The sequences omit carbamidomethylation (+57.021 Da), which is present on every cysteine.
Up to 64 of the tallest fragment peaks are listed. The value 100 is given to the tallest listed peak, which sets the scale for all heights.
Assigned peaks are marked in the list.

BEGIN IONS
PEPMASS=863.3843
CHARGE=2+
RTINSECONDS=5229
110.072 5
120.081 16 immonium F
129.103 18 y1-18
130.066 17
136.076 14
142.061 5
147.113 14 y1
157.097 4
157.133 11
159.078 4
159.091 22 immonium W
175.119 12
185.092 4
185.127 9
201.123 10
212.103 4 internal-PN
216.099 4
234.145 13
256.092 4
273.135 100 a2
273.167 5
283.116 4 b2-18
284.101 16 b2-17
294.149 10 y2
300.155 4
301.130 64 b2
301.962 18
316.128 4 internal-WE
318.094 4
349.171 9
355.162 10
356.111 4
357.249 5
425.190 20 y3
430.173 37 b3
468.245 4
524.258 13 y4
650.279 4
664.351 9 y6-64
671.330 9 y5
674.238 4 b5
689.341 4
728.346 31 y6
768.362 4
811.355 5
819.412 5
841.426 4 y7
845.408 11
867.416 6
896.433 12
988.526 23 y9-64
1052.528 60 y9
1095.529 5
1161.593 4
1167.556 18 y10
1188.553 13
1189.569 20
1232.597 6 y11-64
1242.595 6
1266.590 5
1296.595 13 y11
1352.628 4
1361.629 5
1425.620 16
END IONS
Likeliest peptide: NWEEDPNIGFVMM(ox)K (prob. 95%)
Molecular formula: C76H112N18O24S2; Calculated mass: 1724.7538 Da; Precursor error: +0.1 ppm; Share of listed intensity explained: 63%; Cleavages seen: 11 of 13; Neutral mass: 1724.754 Da; Residues whose order the peaks leave open: N1-W2, P6-N7

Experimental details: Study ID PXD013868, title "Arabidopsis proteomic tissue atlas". Sample from Arabidopsis thaliana. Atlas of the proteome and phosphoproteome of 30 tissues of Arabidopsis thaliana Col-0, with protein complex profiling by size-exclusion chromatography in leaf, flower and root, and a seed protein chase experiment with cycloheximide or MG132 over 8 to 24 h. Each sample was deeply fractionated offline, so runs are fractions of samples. The sample: strain: Columbia-0; genotype: wild type. Proteins were subjected to digestion with trypsin. MS instrument: Q Exactive HF | fragmentation: HCD.